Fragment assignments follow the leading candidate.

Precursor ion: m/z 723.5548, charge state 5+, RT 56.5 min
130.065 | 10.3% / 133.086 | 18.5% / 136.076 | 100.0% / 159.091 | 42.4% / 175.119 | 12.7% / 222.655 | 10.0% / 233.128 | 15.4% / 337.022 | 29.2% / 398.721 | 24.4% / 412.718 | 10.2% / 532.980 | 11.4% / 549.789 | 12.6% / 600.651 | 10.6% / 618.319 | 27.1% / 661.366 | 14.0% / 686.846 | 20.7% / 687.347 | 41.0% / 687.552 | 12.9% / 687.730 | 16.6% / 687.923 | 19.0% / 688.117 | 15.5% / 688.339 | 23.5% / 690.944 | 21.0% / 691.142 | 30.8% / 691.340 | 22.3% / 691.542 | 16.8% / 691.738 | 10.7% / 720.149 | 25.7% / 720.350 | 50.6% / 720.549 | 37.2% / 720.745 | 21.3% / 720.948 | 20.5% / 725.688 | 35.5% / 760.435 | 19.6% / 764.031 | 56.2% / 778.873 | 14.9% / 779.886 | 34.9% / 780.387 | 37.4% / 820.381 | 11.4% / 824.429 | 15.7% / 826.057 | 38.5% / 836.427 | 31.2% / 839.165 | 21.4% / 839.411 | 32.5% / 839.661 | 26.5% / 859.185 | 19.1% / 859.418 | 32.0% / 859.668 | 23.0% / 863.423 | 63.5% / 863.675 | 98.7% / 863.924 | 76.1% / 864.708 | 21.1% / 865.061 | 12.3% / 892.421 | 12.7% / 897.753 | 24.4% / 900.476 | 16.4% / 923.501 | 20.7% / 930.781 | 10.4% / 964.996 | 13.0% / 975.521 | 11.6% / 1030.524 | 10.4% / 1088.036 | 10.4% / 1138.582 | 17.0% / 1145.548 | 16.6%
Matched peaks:
136.076 imm Y
159.091 imm W
233.128 a2
549.789 y9^2+
600.651 y14^3+
618.319 y10^2+
686.846 y11^2+
687.347 y16^3+
690.944 y28^5+
691.142 y28^5+ 13C
691.340 y28^5+ 13C2
691.542 y28^5+ 13C3
720.149 precursor-17^5+
720.350 b12^2+
725.688 y17^3+
764.031 y18^3+
779.886 y12^2+
780.387 y12^2+ 13C
826.057 y19^3+
836.427 y13^2+
839.411 b20^3+
897.753 y21^3+
900.476 y14^2+
923.501 b8
964.996 y15^2+
1030.524 y16^2+
1088.036 y17^2+
1138.582 b10
1145.548 y18^2+
Suggested sequence: YPIEHGIITNWDDMEKIWHHSFYNELRVA
Conf.: 90%
Runners-up: -
Modifications: none; Molecular formula: C167H237N43O46S; Monoisotopic mass: 3612.7249 Da; Precursor mass error: +3.5 ppm; Matched intensity: 51%

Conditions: The origin of the sample is Homo sapiens. Method used for fragmentation: HCD.